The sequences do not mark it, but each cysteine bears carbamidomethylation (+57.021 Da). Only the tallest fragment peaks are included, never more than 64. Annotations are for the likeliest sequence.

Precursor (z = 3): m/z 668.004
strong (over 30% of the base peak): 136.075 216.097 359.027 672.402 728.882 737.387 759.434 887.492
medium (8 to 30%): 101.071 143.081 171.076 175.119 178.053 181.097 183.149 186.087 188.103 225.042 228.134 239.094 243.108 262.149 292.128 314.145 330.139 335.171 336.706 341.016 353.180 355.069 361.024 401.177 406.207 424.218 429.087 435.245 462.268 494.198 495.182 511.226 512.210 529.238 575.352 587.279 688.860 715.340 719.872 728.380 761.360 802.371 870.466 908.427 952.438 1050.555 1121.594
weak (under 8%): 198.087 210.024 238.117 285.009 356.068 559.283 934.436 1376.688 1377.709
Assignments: 175.119 (y1); 262.149 (y2); 462.268 (y4); 575.352 (y5); 672.402 (y6); 336.706 (y6++); 759.434 (y7); 887.492 (y8); 1050.555 (y9); 1121.594 (y10); 688.860 (y13++); 737.387 (y14++); 216.097 (b2); 330.139 (b3); 401.177 (b4); 529.238 (b6); 952.438 (b11); 870.466 (y8-NH3); 435.245 (y8-H2O++); 728.380 (y14-H2O++); 198.087 (b2-H2O); 511.226 (b6-H2O); 512.210 (b6-NH3); 934.436 (b11-H2O); 188.103 (a2); 186.087 (internal NA); 243.108 (internal NAG); 292.128 (internal YQ); 314.145 (internal NAGA); 353.180 (internal PPGT); 424.218 (internal PPGTA); 587.279 (internal PPGTAY); 101.071 (immonium Q); 136.075 (immonium Y); 728.882 (y14-H2O++ isotope)
Proposed peptide: NTNAGAPPGTAYQSPLSLSR
Est. probability: 99%
Competing matches: none found
Mods: none | Calculated mass: 2000.9916 Da | Explained intensity: 71% | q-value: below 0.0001 | Measured neutral mass: 2000.990 Da

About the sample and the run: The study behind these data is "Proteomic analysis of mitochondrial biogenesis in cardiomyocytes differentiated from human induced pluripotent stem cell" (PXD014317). Species listed for the study: Homo sapiens and Mus musculus. Sample conditions: material: heart; time: adult (90 days); extract: mitochondria-enriched protein extract. The digesting enzyme was trypsin. Acquisition was done on Q Exactive.